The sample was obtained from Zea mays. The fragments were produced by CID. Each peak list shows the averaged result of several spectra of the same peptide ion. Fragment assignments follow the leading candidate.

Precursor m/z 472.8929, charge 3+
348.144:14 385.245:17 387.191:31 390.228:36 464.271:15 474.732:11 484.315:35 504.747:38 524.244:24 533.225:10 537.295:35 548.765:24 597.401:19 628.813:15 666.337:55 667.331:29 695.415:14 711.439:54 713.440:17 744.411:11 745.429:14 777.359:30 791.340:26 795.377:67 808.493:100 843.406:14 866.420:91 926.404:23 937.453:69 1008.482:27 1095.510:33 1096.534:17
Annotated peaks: 390.23 y3 +KDK | 537.30 y4 +F | 666.34 y5 +E | 795.38 y6 +E | 866.42 y7 +A | 937.45 y8 +A | 1008.48 y9 +A | 504.75 y9(2+) | 1095.51 y10 +S | 777.36 y6-18 | 533.23 b6-18 | 667.33 y5 13C
Matches:
#1 SAYSAAAEEFKDK (prob. 0.99)
Calculated monoisotopic mass: 1415.6569 Da; Organism: Zea mays; Order not shown by the fragments: S1-Y3, K11-K13